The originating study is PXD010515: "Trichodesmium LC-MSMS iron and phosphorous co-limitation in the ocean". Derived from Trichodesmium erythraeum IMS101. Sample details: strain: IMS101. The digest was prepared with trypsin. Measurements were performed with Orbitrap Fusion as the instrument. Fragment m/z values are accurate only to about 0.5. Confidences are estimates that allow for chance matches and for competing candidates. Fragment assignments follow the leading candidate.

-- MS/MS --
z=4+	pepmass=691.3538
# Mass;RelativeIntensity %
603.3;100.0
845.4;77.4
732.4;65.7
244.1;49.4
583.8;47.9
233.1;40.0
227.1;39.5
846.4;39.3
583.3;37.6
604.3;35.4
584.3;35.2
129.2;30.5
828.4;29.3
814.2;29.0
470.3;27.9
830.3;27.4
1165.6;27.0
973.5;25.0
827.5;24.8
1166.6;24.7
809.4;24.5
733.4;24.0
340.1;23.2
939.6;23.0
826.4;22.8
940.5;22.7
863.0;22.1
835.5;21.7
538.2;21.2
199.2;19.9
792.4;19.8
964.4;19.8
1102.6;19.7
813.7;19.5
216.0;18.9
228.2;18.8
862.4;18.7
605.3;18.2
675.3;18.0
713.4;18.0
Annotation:
mz,ion
603.3,y5
732.4,y6 +E
845.4,y7 +L
973.5,y8 +K
1102.6,y9 +E
830.3,y14^2
964.4,y17^2 +GPL
827.5,y7-H2O
828.4,y7-NH3
233.1,a2
604.3,y5 isotope
733.4,y6 isotope
846.4,y7 isotope
Candidates:
1) IFM[Oxidation]GSM[Oxidation]HGPLLVDTEEKLEPIFAR (0.90)
Mods: oxidation on M3 and oxidation on M6; Calculated monoisotopic mass: 2761.3819 Da; Matched intensity: 43%; Cleavages seen: 7 of 23; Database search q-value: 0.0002; Protein match: Dihydroorotase, multifunctional complex type (Tery_2177, Q113B6); Protein positions: 150-173; Taxon: Trichodesmium erythraeum; Neutral mass: 2761.386 Da; Order not shown by the fragments: I1-H7, G8-L10, L11-E15, P20-R24